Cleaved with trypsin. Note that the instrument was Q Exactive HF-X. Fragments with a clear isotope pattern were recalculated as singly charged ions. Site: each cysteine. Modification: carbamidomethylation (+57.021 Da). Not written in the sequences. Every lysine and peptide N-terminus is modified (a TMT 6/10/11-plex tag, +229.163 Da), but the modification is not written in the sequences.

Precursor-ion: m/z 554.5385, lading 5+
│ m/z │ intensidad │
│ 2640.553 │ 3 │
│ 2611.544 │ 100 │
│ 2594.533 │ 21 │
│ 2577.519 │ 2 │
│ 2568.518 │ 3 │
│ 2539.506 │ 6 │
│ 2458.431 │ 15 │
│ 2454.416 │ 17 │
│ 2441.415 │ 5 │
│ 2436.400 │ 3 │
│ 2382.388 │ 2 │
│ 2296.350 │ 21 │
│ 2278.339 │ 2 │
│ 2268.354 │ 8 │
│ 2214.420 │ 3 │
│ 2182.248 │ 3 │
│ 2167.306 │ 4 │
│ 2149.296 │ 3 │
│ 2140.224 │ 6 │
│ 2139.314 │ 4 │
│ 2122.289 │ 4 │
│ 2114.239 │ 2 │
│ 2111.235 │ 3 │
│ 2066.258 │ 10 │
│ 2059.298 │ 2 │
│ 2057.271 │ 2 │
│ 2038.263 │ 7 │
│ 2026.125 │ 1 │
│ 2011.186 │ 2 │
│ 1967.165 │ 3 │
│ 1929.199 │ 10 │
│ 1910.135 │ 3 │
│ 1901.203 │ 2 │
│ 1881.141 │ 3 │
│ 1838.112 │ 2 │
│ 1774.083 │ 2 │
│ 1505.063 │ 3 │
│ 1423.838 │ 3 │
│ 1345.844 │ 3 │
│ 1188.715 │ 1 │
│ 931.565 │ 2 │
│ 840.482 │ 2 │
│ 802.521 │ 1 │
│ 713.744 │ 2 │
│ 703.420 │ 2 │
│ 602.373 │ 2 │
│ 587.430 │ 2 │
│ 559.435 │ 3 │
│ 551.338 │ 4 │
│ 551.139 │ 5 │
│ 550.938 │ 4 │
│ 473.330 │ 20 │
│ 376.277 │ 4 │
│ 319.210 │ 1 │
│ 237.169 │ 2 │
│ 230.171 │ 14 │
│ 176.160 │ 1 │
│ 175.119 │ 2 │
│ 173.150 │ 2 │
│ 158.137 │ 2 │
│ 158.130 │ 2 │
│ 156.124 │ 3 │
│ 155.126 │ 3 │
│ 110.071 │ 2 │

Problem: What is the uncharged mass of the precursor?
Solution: First m/z − 1.00728, then × 5: 2767.656 Da.

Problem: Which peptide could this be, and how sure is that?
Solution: KSQEGKPKEHTEPK - 99%

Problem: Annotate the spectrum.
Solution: immonium H at 110.071, tag ion at 230.171, y2²⁺ at 237.169, y1 at 376.277, y2 at 473.330, precursor-H2O⁵⁺ at 550.938, precursor-NH3⁵⁺ at 551.139, precursor-NH3⁵⁺+i at 551.338, a1 at 559.435, b1 at 587.430, y3 at 602.373, y4 at 703.420, b3 at 802.521, y5 at 840.482, b4 at 931.565, b6 at 1345.844, y8 at 1423.838, y10 at 1838.112, a9 at 1901.203, b9 at 1929.199, y11 at 1967.165, a10 at 2038.263, b10 at 2066.258, a11 at 2139.314, b11-H2O at 2149.296, b11 at 2167.306, y13 at 2182.248, a12 at 2268.354, b12-H2O at 2278.339, b12 at 2296.350

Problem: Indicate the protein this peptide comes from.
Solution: Calpastatin (CAST, P20810), residues 51 to 64.

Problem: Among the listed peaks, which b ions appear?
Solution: b1, b3, b4, b6, b9, b10, b11 and b12.

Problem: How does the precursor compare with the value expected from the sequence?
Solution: Expected m/z 554.5387; deviation -0.3 ppm.

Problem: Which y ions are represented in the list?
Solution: y1, y2, y3, y4, y5, y8, y10, y11 and y13.